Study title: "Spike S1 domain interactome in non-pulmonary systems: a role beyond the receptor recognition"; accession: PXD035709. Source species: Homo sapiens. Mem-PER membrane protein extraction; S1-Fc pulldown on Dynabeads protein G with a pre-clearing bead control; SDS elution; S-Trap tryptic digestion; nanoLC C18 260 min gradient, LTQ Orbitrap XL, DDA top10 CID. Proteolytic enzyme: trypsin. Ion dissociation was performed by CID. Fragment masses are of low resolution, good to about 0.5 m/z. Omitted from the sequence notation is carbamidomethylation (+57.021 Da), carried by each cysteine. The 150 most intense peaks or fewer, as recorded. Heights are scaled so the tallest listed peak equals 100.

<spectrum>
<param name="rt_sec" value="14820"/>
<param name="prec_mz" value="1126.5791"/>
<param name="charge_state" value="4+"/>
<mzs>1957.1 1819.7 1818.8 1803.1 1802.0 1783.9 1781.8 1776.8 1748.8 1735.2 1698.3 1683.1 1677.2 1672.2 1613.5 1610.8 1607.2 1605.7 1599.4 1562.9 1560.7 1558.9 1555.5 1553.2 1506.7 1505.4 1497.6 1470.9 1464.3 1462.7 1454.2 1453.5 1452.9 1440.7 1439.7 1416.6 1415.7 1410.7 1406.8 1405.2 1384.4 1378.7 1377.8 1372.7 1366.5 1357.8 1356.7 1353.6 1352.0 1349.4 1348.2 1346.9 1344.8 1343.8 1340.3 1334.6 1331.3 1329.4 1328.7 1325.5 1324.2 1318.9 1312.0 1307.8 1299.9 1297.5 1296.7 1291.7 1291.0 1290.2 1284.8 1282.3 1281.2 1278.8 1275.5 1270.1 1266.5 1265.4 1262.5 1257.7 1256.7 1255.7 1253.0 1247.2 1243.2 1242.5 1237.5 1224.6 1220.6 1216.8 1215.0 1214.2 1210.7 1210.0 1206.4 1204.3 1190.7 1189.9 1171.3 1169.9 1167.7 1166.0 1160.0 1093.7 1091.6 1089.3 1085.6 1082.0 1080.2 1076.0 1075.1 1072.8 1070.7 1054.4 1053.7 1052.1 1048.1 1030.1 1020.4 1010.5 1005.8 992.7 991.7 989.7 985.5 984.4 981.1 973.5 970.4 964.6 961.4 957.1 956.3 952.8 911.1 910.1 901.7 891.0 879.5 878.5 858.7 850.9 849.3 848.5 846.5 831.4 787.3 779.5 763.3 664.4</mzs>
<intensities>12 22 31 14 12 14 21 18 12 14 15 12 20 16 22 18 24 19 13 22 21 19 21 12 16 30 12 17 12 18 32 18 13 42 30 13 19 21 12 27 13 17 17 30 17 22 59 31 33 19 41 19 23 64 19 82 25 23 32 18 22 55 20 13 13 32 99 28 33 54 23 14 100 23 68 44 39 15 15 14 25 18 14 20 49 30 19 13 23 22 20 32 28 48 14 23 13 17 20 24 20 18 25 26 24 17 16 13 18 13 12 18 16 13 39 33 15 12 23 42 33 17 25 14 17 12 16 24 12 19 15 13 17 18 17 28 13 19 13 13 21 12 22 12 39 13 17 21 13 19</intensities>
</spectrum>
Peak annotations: no assignments
Ranked matches: no reliable match
Observed mass: 4502.287 Da